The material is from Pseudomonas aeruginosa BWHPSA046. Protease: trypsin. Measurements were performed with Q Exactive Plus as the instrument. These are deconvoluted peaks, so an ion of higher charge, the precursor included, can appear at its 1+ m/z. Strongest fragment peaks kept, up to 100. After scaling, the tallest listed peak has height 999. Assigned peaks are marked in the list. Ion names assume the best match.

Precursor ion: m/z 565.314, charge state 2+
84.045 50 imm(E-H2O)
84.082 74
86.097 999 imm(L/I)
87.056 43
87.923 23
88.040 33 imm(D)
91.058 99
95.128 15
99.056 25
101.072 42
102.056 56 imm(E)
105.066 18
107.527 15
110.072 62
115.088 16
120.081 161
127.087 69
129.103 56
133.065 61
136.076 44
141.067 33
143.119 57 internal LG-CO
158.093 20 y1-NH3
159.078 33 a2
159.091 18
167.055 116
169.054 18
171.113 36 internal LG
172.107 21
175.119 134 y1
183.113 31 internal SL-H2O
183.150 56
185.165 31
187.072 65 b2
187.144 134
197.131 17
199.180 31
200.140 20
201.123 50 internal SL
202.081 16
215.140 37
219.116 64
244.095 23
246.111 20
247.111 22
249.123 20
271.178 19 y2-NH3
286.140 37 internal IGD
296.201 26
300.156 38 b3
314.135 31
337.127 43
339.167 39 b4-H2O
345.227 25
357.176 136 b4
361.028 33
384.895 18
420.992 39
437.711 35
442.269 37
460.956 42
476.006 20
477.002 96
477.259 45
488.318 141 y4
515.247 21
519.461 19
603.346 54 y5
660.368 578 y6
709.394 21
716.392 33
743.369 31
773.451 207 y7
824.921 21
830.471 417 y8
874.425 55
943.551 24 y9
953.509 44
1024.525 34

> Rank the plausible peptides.
1. GELGIGDSLIR: high, 85%

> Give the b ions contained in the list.
b2, b3 and b4.

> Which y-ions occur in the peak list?
y1, y4, y5, y6, y7, y8 and y9.

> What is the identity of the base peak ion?
You are looking at imm(L/I) at m/z 86.097, which corresponds to the immonium ion of leucine or isoleucine.